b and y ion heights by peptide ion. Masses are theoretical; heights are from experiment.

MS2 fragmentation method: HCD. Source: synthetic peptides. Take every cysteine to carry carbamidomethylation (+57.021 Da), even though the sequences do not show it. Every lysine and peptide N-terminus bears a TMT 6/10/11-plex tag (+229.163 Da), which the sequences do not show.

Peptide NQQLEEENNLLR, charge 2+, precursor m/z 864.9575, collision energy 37
175.119,100 "y1"
288.203,15 "y2"
344.213,65 "b1"
401.287,11 "y3"
472.272,51 "b2"
515.330,14 "y4"
600.330,78 "b3"
629.373,43 "y5"
713.414,55 "b4"
758.416,35 "y6"
842.457,66 "b5"
887.458,40 "y7"
971.500,42 "b6"
1016.501,32 "y8"
1100.542,28 "b7"
1129.585,37 "y9"
1214.585,16 "b8"
1257.643,23 "y10"
1328.628,34 "b9"
1385.702,19 "y11"

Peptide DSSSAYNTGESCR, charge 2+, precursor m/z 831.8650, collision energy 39
175.119,65 "y1"
335.150,11 "y2"
345.197,100 "b1"
422.182,62 "y3"
432.229,31 "b2"
519.261,30 "b3"
606.293,45 "b4"
608.246,24 "y5"
677.330,99 "b5"
709.293,22 "y6"
840.394,62 "b6"
954.437,41 "b7"
986.400,21 "y8"
1055.484,12 "b8"
1057.437,12 "y9"
1112.506,9 "b9"
1144.469,15 "y10"
1231.501,16 "y11"
1241.548,25 "b10"
1318.533,52 "y12"

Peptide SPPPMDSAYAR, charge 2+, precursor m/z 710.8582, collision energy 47
175.119,78 "y1"
246.156,13 "y2"
317.202,62 "b1"
409.219,8 "y3"
414.255,15 "b2"
455.708,7 "y8^2"
480.257,10 "y4"
504.234,7 "y9^2"
511.308,2 "b3"
567.289,100 "y5"
682.315,17 "y6"
739.401,3 "b5"
813.356,15 "y7"
854.428,4 "b6"
910.409,26 "y8"
941.460,2 "b7"
1007.461,12 "y9"
1012.497,1 "b8"
1104.514,10 "y10"

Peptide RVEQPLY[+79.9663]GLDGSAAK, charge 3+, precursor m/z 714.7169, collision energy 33
193.639,2 "b1^2"
303.195,1 "y4^2"
307.695,11 "b3^2"
371.724,40 "b4^2"
376.276,33 "y1"
386.271,7 "b1"
420.250,18 "b5^2"
445.761,1 "y7^2"
447.313,48 "y2"
476.793,56 "b6^2"
485.340,3 "b2"
518.350,38 "y3"
595.786,1 "y9^2"
598.307,66 "b7^2"
605.382,20 "y4"
614.382,18 "b3"
626.818,55 "b8^2"
662.403,82 "y5"
683.360,41 "b9^2"
700.855,31 "y11^2"
740.874,100 "b10^2"
742.441,29 "b4"
769.384,17 "b11^2"
777.430,53 "y6"
812.900,8 "b12^2"
848.419,8 "b13^2"
883.937,6 "b14^2"
890.514,6 "y7"
947.536,28 "y8"
952.578,6 "b6"
1190.566,8 "y9"
1195.607,2 "b7"
1252.629,3 "b8"
1365.713,2 "b9"
1400.702,6 "y11"
1480.740,2 "b10"